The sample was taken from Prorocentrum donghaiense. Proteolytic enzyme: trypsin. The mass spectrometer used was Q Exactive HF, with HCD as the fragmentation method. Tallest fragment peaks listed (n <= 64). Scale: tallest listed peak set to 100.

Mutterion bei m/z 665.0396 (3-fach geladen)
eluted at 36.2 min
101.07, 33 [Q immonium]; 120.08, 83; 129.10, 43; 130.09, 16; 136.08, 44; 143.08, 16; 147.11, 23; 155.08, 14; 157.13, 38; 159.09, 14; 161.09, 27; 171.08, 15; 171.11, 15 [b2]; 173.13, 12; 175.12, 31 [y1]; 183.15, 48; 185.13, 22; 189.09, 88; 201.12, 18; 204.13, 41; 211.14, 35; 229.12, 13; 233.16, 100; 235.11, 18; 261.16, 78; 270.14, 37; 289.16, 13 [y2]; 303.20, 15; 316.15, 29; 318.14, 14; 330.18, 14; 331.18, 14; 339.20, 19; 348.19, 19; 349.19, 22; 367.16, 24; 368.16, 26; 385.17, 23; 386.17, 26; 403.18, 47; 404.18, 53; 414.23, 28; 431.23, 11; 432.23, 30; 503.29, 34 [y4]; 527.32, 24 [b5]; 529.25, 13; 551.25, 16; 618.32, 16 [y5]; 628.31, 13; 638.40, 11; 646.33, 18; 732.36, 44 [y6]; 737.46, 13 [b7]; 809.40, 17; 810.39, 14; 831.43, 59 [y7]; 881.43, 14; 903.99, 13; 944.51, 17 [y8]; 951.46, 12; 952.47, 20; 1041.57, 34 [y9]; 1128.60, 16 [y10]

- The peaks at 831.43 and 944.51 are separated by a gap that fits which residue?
  Taking the difference yields 113.08, in agreement with leucine or isoleucine (L/I), residue mass 113.08.

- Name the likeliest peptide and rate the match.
  LGDKIPLQSPIVNDTLNR
ID confidence: 0.99

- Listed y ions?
  y1, y2, y4, y5, y6, y7, y8, y9 and y10.

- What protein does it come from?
  SecA family profile domain-containing protein (PCOR1329_LOCUS61387, A0ABN9VXD9, Prorocentrum cordatum), residues 428 to 445.

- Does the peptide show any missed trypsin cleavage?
  1 missed, following K4.